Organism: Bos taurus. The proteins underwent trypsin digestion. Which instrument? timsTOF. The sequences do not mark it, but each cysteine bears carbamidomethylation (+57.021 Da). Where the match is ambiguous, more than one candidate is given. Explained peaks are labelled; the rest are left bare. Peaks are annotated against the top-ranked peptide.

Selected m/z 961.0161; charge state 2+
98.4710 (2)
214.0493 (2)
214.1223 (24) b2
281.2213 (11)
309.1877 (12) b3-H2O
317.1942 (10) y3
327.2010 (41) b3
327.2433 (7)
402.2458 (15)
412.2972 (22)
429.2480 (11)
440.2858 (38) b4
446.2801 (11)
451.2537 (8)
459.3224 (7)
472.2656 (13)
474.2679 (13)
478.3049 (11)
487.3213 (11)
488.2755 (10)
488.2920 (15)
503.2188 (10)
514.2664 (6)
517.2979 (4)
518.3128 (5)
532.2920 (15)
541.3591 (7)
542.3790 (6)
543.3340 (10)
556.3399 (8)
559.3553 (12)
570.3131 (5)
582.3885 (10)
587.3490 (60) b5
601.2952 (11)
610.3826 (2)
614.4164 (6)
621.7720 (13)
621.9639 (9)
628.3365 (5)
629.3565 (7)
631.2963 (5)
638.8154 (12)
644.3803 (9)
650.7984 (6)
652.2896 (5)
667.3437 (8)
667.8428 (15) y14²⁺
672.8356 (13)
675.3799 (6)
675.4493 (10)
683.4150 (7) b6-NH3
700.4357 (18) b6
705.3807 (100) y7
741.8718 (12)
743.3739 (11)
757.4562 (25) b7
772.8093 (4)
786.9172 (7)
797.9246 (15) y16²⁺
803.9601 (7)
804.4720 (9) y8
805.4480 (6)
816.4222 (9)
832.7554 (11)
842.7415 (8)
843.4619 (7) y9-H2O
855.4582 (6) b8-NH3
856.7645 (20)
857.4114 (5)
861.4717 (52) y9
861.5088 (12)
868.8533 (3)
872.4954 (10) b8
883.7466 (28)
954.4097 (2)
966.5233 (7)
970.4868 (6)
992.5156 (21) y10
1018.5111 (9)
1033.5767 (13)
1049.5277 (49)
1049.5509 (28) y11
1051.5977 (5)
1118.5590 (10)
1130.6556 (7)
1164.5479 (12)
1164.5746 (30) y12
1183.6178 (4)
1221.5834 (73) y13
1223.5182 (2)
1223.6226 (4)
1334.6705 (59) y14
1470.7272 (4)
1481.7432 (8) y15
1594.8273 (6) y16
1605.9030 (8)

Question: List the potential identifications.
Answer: NVILFLGDGMGVSTVTAAR [0.99]

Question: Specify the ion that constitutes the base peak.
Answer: For m/z 705.3807, the assignment is y7: the last 7 residues (STVTAAR), charge 1+.

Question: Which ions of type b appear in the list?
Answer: b2, b3, b4, b5, b6, b7 and b8.

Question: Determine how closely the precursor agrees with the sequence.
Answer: The calculated m/z is 961.0142, so the error is +2.0 ppm.

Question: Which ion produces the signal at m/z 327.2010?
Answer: At m/z 327.2010: b3, corresponding to the first 3 residues (NVI), charge 1+.